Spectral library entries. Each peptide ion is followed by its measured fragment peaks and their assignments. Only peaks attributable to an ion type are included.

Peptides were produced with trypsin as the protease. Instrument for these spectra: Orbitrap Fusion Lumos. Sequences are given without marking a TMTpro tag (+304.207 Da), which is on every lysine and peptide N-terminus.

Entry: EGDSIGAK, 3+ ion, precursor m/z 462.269
261.682 = 2 <y2++>
305.214 = 9 <whole tag>
434.257 = 15 <b1>
451.320 = 79 <y1>
473.268 = 4 <b2-H2O>
491.278 = 10 <b2>
522.357 = 21 <y2>
561.365 = 2 <y3-H2O>
579.378 = 81 <y3>
606.305 = 67 <b3>
665.342 = 16 <a4>
675.327 = 40 <b4-H2O>
693.338 = 100 <b4>
778.427 = 6 <a5>
788.411 = 2 <b5-H2O>
806.421 = 3 <b5>
863.443 = 5 <b6>
Probability: 0.99

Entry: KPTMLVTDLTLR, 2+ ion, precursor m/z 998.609
175.118 = 12 <y1>
305.214 = 10 <whole tag>
502.334 = 69 <y4>
639.909 = 5 <b6++>
709.523 = 15 <a1>
718.408 = 7 <y6>
737.516 = 83 <b1>
747.945 = 20 <b8++>
804.484 = 13 <b9++>
817.474 = 7 <y7>
846.003 = 15 <b10-H2O++>
855.012 = 6 <b10++>
930.557 = 8 <y8>
989.605 = 11 <precursor-H2O++>
990.098 = 18 <precursor-NH3++>
1061.603 = 7 <y9>
1066.669 = 6 <b4>
1179.750 = 6 <b5>
1259.700 = 100 <y11>
1379.844 = 3 <b7>
1494.887 = 16 <b8>
1691.994 = 5 <b10-NH3>
Probability: 0.99

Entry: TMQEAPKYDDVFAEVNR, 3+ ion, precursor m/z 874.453
175.118 = 62 <y1>
388.230 = 26 <y3>
406.261 = 39 <b1>
537.304 = 56 <b2>
665.362 = 34 <b3>
794.400 = 82 <b4>
834.446 = 100 <y7>
865.438 = 70 <b5>
894.461 = 55 <b10++>
914.483 = 41 <y13++>
914.983 = 52 <y13++ isotope>
949.471 = 72 <y8>
1047.485 = 25 <y9-NH3>
1053.034 = 45 <b13++>
1064.505 = 36 <y9>
1756.898 = 46 <y12>
Probability: 0.99

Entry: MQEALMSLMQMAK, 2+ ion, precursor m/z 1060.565
305.216 = 18 <whole tag>
436.258 = 20 <b1>
451.321 = 32 <y1>
522.356 = 28 <y2>
564.315 = 24 <b2>
693.353 = 41 <b3>
764.395 = 31 <b4>
877.490 = 100 <b5>
Probability: 0.99